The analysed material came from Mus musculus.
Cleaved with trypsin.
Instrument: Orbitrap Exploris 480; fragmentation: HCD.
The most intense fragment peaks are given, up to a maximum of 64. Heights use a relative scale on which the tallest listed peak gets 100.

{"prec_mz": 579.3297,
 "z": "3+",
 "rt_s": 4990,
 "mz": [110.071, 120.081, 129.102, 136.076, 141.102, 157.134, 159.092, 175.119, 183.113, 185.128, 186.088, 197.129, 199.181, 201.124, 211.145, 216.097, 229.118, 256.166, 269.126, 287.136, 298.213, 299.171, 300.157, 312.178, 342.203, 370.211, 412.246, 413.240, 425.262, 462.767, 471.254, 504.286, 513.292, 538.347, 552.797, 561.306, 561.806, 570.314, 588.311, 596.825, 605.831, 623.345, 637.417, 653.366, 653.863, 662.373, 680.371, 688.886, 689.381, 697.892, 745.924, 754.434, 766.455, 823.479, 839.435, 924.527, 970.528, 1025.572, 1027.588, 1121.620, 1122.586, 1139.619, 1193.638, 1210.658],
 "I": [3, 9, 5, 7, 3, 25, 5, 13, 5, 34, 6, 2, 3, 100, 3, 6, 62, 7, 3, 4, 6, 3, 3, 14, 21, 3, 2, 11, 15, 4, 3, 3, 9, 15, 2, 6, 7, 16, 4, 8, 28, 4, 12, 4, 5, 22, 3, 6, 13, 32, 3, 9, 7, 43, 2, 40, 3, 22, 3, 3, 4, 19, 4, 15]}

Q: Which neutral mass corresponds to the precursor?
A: 1734.967 Da [(m/z − 1.00728) × 3].

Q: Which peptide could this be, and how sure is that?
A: DLIALANTTGEVLLHR
Confidence: 0.99

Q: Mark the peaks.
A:
201.124 → a2
229.118 → b2
823.479 → y7
924.527 → y8
185.128 → int. IA
697.892 → y13++
605.831 → y11++
157.134 → int. IA-CO
662.373 → y12++
1025.572 → y9
342.203 → b3
1139.619 → y10
570.314 → y10++
1210.658 → y11
538.347 → y4
425.262 → y3
312.178 → y2
175.119 → y1
689.381 → y13-NH3++
637.417 → y5
413.240 → b4
513.292 → y9++
754.434 → y14++
596.825 → y11-H2O++
766.455 → y6
256.166 → int. ALA
561.806 → y10-H2O++ isotope
561.306 → y10-H2O++
216.097 → int. NT
298.213 → int. LIA
186.088 → int. AN
688.886 → y13-H2O++
653.863 → y12-NH3++
1122.586 → y10-NH3
462.767 → y8++
1193.638 → y11-NH3
653.366 → y12-H2O++
287.136 → int. ANT
745.924 → y14-NH3++
504.286 → y9-H2O++
110.071 → imm(H)
370.211 → int. ALAN
299.171 → int. LAN
970.528 → b10
269.126 → int. ANT-H2O
412.246 → y7++

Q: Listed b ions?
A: b2, b3, b4 and b10.

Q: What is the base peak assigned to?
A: The ion observed at m/z 201.124 is a2. It represents the first 2 residues (DL), charge 1+, minus CO.

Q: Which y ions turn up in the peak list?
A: y1, y2, y3, y4, y5, y6, y7, y8, y9, y10, y11, y12, y13 and y14.